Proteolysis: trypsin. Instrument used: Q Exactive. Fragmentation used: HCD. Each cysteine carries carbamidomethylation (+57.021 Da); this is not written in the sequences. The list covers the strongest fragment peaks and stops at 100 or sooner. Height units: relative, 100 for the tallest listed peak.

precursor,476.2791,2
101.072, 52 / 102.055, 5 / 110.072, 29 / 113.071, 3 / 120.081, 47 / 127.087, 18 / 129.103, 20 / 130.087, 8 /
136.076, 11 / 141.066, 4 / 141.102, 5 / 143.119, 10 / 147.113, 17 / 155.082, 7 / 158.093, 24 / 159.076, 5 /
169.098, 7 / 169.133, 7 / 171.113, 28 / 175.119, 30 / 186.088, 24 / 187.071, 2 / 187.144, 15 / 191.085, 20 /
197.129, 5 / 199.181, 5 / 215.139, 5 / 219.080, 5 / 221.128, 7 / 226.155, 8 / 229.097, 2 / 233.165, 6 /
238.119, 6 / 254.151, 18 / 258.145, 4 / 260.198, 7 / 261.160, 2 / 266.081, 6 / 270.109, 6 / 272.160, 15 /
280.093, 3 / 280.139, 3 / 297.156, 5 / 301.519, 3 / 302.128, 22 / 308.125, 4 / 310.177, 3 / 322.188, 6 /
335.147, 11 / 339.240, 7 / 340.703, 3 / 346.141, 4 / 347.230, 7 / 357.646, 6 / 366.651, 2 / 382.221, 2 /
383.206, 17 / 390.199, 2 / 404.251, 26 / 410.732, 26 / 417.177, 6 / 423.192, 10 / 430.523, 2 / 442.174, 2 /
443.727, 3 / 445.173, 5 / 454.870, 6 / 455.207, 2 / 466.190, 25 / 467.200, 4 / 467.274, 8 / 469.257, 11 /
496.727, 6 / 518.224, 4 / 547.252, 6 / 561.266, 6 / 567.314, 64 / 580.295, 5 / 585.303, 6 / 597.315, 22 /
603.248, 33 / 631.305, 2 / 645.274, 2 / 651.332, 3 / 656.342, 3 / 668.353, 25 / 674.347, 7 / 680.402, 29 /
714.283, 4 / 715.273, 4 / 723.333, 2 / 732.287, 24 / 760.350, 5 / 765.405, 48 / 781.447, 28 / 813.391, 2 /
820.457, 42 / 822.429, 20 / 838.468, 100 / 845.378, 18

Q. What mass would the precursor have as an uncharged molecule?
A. The neutral mass is 950.544 Da, from (m/z − 1.00728) × 2.

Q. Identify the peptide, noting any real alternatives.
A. IGTLYGSLK
Match confidence: 0.85
Other possibilities: IGTIYGSLK, 0.10
I/L variants: identical fragment masses.

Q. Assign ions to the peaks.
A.
mz,ion
129.103,y1-H2O
130.087,y1-NH3
136.076,Imm-Y
143.119,a2
147.113,y1
171.113,b2
254.151,b3-H2O
258.145,int. GSL
260.198,y2
272.160,b3
308.125,int. YGS
340.703,y6^2+
347.230,y3
382.221,y7-H2O^2+
404.251,y4
410.732,y8-H2O^2+
467.274,parent-H2O^2+
567.314,y5
674.347,b7-H2O
680.402,y6
781.447,y7
820.457,y8-H2O
838.468,y8

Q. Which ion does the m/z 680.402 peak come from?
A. m/z 680.402: y6, the last 6 residues (LYGSLK), charge 1+.

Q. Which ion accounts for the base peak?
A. The ion at m/z 838.468 is y8, corresponding to the last 8 residues (GTLYGSLK), charge 1+.

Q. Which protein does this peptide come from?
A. Alanine--tRNA ligase (AARS1, A0A8V0ZSD4, Gallus gallus), residues 624 to 632 (shared; other genes: 5).